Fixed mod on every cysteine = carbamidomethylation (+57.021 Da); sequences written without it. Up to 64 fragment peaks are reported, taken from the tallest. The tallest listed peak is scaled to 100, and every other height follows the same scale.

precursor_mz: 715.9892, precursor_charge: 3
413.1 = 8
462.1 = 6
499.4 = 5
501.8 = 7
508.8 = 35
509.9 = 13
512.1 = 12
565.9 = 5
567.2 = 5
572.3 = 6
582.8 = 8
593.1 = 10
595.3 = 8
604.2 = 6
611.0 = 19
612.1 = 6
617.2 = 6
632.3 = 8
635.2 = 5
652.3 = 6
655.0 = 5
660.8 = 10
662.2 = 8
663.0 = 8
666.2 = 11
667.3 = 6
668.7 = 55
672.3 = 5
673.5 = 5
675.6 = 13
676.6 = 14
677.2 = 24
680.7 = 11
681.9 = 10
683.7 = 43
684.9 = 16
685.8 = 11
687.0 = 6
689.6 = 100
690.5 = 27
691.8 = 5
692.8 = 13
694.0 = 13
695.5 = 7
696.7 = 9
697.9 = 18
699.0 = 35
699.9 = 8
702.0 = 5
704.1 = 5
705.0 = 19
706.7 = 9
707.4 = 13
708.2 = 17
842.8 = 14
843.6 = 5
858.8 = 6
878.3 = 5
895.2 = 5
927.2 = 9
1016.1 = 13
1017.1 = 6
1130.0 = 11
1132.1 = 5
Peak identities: 462.1 y4+ | 1016.1 y9+ | 508.8 y9++ | 858.8 y15++ | 1130.0 b10+ | 842.8 b15++ | 878.3 b16++ | 1017.1 y9+ isotope
Rank 1: SQDVEEQDAQPTENIASER (90%)
PTMs: none
Calculated monoisotopic mass: 2144.9458 Da
Cleavages seen: 4 of 18
Neutral mass: 2144.946 Da
Residues whose order the peaks leave open: S1-V4, E5-Q10, P11-I15, S17-R19

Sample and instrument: Protein cleavage by trypsin. Fragmentation method: CID. Low-resolution MS/MS; allow 0.5 m/z on fragment masses.